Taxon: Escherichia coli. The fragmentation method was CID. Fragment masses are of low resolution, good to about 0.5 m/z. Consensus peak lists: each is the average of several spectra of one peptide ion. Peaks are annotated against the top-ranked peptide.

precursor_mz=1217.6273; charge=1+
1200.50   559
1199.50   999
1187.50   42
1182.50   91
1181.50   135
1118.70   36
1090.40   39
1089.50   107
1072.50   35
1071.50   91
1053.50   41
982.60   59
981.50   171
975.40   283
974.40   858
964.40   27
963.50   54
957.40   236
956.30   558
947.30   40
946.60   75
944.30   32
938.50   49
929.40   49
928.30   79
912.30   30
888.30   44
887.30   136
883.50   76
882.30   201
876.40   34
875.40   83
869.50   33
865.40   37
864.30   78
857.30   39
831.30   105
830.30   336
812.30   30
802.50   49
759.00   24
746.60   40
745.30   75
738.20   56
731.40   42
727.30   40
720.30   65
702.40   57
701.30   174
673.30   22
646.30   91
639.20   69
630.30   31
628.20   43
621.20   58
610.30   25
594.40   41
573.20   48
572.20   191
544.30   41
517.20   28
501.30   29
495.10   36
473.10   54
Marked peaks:
mz,ion
646.30,y6
882.30,y8 +HV
981.50,y9 +V
572.20,b5
701.30,b6 +E
830.30,b7 +E
887.30,b8 +G
974.40,b9 +S
1071.50,b10 +P
956.30,b9-H2O
1199.50,prec-H2O
573.20,b5 iso1
702.40,b6 iso1
831.30,b7 iso1
888.30,b8 iso1
957.40,b9-H2O iso1
975.40,b9 iso1
982.60,y9 iso1
1072.50,b10 iso1
ID: VHVHVEEGSPK
Confidence: 0.99
PTMs: none
Theoretical neutral mass: 1216.6200 Da
Explained intensity: 63%
Protein match: Universal stress protein F (uspF, P37903)
Position in protein: 86-96
Order not shown by the fragments: V1-H2, H4-V5